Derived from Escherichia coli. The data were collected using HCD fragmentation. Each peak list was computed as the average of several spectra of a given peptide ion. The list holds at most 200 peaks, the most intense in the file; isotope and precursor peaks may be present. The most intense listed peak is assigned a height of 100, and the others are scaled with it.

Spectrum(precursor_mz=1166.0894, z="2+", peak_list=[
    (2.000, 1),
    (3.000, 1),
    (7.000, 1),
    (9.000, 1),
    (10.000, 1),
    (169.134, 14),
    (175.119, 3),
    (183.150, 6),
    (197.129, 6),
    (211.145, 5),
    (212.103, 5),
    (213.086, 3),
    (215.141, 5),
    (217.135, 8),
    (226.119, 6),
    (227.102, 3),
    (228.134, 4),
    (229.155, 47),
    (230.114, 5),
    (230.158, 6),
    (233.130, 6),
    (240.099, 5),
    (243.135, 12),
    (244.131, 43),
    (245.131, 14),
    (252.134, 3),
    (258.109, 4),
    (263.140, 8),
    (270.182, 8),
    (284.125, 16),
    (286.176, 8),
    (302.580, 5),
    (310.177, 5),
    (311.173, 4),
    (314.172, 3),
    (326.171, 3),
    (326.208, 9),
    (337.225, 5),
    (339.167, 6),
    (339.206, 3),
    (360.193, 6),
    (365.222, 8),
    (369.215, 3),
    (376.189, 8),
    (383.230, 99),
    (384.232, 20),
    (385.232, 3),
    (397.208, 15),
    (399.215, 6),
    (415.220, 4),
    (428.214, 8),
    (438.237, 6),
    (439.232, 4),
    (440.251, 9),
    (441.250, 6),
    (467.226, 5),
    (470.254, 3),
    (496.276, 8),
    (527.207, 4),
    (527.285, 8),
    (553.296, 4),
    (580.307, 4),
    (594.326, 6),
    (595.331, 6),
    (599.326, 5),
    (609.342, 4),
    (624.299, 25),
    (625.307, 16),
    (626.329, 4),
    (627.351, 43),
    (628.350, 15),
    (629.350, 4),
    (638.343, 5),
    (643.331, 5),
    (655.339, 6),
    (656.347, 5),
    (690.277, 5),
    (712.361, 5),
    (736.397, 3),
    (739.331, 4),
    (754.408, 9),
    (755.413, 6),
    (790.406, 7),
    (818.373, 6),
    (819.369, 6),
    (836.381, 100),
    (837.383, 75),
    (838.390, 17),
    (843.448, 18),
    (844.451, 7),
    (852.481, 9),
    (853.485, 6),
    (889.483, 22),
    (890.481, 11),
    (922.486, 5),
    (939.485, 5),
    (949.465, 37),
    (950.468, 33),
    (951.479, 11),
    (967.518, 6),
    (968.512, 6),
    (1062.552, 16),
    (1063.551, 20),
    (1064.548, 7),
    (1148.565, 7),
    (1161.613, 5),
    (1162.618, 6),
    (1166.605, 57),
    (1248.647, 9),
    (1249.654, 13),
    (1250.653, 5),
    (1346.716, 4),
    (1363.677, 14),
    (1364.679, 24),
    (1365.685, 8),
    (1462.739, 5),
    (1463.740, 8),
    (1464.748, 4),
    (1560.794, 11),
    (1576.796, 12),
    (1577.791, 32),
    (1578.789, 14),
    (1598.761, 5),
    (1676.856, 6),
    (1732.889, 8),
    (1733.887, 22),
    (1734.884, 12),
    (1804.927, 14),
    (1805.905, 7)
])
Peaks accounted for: 836.381 y7, 837.383 y7 M+1, 627.351 a7, 949.465 y8, 950.468 y8 M+1, 1577.791 y14, 624.299 y5, 1364.679 b14-H2O, 1733.887 y16, 1063.551 y9 M+1, 838.390 y7 M+2, 1062.552 y9, 625.307 y5 M+1, 628.350 a7 M+1, 1363.677 y12, 1578.789 y14 M+1, 1804.927 y17, 1249.654 y11 M+1, 1734.884 y16 M+1, 951.479 y8 M+2, 1248.647 y11, 754.408 b8, 1365.685 b14-H2O M+1, 270.182 b3, 1463.740 y13 M+1, 527.285 b5, 1064.548 y9 M+2, 1805.905 y17 M+1, 818.373 y7-H2O, 655.339 b7, 819.369 y7-H2O M+1, 1676.856 y15, 438.237 y3, 1162.618 y10 M+1, 755.413 b8 M+1, 399.215 b4, 690.277 internal-PDGEQY, 1462.739 y13, 1161.613 y10, 656.347 b7 M+1, 1250.653 y11 M+2, 310.177 y2, 527.207 internal-PDGEQ, 1464.748 y13 M+2, 415.220 internal-DSVI, 739.331 y6, 629.350 a7 M+2, 580.307 b6-H2O, 228.134 internal-AGV, 736.397 b8-H2O, 314.172 internal-VN(deam)V, 326.171 internal-LPD
Proposed peptide: GVLEQAGVN(deam)VDSVILPDGEQYK 99%
PTMs: deamidation on N9
Chemical formula: C102H163N25O37
Cleavages seen: 17 of 21
Stretches of unproven order: G1-L3, G18-E19, Y21-K22